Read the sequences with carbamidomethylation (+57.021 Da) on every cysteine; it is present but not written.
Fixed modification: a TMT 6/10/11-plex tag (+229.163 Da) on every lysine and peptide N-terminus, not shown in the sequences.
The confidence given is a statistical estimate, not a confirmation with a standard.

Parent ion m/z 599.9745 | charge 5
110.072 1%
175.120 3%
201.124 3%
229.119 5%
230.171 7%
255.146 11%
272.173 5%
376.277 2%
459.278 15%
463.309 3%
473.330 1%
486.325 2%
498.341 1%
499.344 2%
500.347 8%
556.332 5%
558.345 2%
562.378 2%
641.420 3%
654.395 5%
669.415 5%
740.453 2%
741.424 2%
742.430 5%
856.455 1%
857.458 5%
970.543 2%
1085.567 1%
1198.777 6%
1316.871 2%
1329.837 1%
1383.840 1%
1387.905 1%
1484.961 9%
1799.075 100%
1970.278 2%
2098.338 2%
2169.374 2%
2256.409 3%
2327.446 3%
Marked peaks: 376.277 = y1 +K | 463.309 = y2 +S | 562.378 = y3 +V | 1316.871 = y8 | 1387.905 = y9 +A | 1484.961 = y10 +P | 1970.278 = y12 +KQ | 2098.338 = y13 +Q | 2169.374 = y14 +A | 2256.409 = y15 +S | 2327.446 = y16 +A | 459.278 = b3 +TAG | 556.332 = b4 +P | 669.415 = b5 +I | 740.453 = b6 +A | 1383.840 = b10 | 641.420 = a5 | 486.325 = AGK internal | 230.171 = intact tag
Putative IDs:
  TAGPIASAQKQPAGKVQIVSK (very strong)
Error: -0.1 ppm; Share of listed intensity explained: 29%; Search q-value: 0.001; Protein: Microtubule-associated protein 4 (MAP4, P27816); Position in protein: 977-997; Organism: Homo sapiens; Precursor neutral mass: 2994.836 Da; Order not shown by the fragments: T1-G3, G14-I18

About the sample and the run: The material is from Homo sapiens. The proteins underwent trypsin digestion. Analysis was carried out on Q Exactive HF-X. Fragment peaks have been charge-reduced to 1+ wherever their charge could be determined.